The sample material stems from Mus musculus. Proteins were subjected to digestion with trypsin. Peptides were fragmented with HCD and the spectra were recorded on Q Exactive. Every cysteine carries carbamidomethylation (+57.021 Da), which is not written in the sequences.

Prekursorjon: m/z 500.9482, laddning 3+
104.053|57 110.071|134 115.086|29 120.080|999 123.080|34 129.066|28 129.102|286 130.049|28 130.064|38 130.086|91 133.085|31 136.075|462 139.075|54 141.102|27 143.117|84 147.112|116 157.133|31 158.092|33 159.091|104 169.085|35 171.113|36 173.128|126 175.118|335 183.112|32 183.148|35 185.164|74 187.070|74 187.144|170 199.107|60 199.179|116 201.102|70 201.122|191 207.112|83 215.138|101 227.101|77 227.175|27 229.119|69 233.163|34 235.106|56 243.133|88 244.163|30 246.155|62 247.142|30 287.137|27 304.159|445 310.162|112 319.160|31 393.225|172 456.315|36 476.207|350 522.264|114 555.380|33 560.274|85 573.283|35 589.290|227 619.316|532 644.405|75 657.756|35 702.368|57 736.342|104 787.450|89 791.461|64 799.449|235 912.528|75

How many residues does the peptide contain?
Residue count: 13.

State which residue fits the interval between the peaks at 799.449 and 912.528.
gap=113.079; residue=leucine or isoleucine (L/I); residue mass=113.084

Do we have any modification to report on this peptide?
No, none.

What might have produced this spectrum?
KTLLVEDILGDER (0.99)

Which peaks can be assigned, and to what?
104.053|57[?] 110.071|134[?] 115.086|29[?] 120.080|999[?] 123.080|34[?] 129.066|28[?] 129.102|286[?] 130.049|28[?] 130.064|38[?] 130.086|91[?] 133.085|31[?] 136.075|462[?] 139.075|54[?] 141.102|27[?] 143.117|84[?] 147.112|116[?] 157.133|31[?] 158.092|33[y1-NH3] 159.091|104[?] 169.085|35[?] 171.113|36[?] 173.128|126[?] 175.118|335[y1] 183.112|32[?] 183.148|35[?] 185.164|74[?] 187.070|74[?] 187.144|170[?] 199.107|60[?] 199.179|116[?] 201.102|70[?] 201.122|191[?] 207.112|83[?] 215.138|101[?] 227.101|77[?] 227.175|27[?] 229.119|69[?] 233.163|34[?] 235.106|56[?] 243.133|88[?] 244.163|30[?] 246.155|62[?] 247.142|30[?] 287.137|27[y2-NH3] 304.159|445[y2] 310.162|112[?] 319.160|31[?] 393.225|172[?] 456.315|36[b4] 476.207|350[y4] 522.264|114[?] 555.380|33[b5] 560.274|85[?] 573.283|35[?] 589.290|227[y5] 619.316|532[?] 644.405|75[?] 657.756|35[?] 702.368|57[y6] 736.342|104[?] 787.450|89[?] 791.461|64[?] 799.449|235[b7] 912.528|75[b8]
Probably co-isolated: SKIEDYFPEFAR, 3+, precursor 501.25. Ions: 246.155 is y2, 393.225 is y3, 522.264 is y4, 573.283 is b5, 619.316 is y5, 736.342 is b6